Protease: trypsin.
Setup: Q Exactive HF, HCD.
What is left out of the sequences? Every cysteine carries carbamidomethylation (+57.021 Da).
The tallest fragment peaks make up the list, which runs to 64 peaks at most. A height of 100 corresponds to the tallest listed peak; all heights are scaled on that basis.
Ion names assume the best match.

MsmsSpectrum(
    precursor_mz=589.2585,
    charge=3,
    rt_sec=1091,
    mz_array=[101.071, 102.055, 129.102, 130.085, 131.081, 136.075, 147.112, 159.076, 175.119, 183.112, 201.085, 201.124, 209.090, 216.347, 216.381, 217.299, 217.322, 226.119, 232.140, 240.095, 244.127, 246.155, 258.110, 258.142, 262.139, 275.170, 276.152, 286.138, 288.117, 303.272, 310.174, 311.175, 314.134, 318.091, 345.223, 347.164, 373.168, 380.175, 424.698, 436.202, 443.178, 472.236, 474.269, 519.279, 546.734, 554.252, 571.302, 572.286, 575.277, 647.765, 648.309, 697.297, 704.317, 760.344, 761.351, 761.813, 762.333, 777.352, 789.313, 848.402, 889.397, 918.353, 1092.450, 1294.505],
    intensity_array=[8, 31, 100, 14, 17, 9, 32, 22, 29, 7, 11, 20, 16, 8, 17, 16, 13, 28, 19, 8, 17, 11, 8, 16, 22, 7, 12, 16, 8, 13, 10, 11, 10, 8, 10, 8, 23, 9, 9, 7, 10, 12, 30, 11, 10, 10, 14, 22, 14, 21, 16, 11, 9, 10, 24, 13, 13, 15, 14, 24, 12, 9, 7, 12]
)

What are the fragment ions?
147.11 y1 +K, 262.14 y2 +D, 519.28 y4 +KE, 648.31 y5 +E, 777.35 y6 +E, 848.40 y7 +A, 424.70 y7^2, 1092.45 y9 +DE, 546.73 y9^2, 1294.51 y11 +SD, 647.77 y11^2, 697.30 y12^2 +V, 761.81 y13^2 +E, 244.13 b2 +DK, 373.17 b3 +E, 472.24 b4 +V, 789.31 b7 +SDD, 918.35 b8 +E, 129.10 y1-H2O, 130.09 y1-NH3, 760.34 y6-NH3, 380.18 y6-H2O^2, 226.12 b2-H2O, 318.09 int SDD, 102.06 E immonium

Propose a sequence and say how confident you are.
1. DKEVSDDEAEEKEDK (confidence 99%)

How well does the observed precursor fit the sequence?
theoretical_mz=589.2585; error=0.0 ppm.